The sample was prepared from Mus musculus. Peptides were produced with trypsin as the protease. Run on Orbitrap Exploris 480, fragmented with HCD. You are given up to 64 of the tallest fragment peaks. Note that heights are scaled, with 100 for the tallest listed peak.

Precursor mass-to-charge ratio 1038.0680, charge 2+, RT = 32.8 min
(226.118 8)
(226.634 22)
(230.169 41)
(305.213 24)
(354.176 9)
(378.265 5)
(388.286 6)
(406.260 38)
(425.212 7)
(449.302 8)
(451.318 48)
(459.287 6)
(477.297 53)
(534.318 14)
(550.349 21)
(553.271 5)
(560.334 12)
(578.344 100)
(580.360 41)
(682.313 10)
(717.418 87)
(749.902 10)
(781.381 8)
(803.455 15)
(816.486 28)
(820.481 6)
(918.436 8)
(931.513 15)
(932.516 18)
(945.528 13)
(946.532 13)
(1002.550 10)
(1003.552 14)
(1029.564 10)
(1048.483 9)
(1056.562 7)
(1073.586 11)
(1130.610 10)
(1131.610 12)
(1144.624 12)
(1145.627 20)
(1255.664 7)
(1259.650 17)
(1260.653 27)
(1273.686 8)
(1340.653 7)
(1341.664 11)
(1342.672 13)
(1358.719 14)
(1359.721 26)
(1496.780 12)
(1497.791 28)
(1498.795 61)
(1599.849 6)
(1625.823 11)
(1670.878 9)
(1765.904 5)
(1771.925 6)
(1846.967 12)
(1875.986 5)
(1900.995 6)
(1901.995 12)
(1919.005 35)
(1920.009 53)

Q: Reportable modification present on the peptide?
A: Yes, the peptide carries a TMTpro tag on the N-terminus and a TMTpro tag on K13.

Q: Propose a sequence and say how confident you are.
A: (tmtpro)-TATPQQAQEVHEK(tmtpro) - secure

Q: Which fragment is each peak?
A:
226.12	PQ internal
305.21	cleaved tag
354.18	PQQ internal
378.27	a1
406.26	b1
425.21	PQQA internal
449.30	a2
451.32	y1
459.29	b2-H2O
477.30	b2
550.35	a3
553.27	PQQAQ internal
560.33	b3-H2O
578.34	b3
580.36	y2
682.31	PQQAQE internal
717.42	y3
803.46	b5
816.49	y4
931.51	b6
932.52	b6 13C
945.53	y5
946.53	y5 13C
1002.55	b7
1029.56	p-NH3 2+
1056.56	y6-NH3
1073.59	y6
1130.61	b8
1131.61	b8 13C
1144.62	y7
1255.66	y8-NH3
1259.65	b9
1358.72	b10
1497.79	y10